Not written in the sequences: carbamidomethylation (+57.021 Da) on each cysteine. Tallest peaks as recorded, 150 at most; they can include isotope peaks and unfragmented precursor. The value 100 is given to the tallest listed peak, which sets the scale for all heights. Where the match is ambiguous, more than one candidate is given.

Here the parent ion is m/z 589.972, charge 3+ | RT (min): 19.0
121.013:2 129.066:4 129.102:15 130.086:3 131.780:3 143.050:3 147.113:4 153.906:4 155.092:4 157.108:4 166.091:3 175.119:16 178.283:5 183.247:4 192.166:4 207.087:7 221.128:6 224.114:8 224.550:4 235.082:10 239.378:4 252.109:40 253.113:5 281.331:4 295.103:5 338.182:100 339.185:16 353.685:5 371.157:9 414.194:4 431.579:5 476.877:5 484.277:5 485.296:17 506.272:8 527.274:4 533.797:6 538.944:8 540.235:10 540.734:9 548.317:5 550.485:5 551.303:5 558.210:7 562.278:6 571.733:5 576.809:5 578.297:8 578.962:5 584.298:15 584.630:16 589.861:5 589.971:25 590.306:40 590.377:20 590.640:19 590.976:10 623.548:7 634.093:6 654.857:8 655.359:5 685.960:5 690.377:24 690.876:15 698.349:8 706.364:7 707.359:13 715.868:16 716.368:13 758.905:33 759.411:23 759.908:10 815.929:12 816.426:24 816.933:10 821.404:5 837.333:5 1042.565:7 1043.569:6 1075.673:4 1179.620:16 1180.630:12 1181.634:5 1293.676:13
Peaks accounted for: {"157.108": "y1-H2O", "175.119": "y1", "224.114": "a2", "235.082": "b2-NH3", "252.109": "b2", "253.113": "b2 isotope", "338.182": "y2", "339.185": "y2 isotope", "353.685": "y5²⁺", "371.157": "b3-H2O", "506.272": "y12³⁺", "584.298": "precursor-NH3³⁺", "584.630": "precursor-NH3³⁺ isotope", "589.971": "precursor³⁺", "590.306": "precursor³⁺ isotope", "590.640": "precursor³⁺ 2nd isotope", "590.976": "precursor³⁺ 3rd isotope", "654.857": "y10²⁺", "655.359": "y10²⁺ isotope", "690.377": "y11²⁺", "690.876": "y11²⁺ isotope", "706.364": "y5", "707.359": "b12-NH3²⁺", "715.868": "b12²⁺", "716.368": "b12²⁺ isotope", "758.905": "y12²⁺", "759.411": "y12²⁺ isotope", "759.908": "y12²⁺ 2nd isotope", "815.929": "y13²⁺"}
Top hit: HNHALVFKDRPDYR (99%)
PTMs: none; Formula: C79H118N26O21; Calculated monoisotopic mass: 1766.8965 Da; Matched intensity: 59%; Bonds covered: 7 of 13; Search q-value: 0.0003; Taxon: Escherichia coli; Precursor neutral mass: 1766.894 Da; Order taken from the database: L5-D9, R10-D12

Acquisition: The sample was obtained from Escherichia coli. Experimental condition: material: Fanconi anaemia monoubiquitin ligase complex; extract: SCX fractionation; fraction: SCX 25 to 28. Digested with trypsin. The instrument was Q Exactive.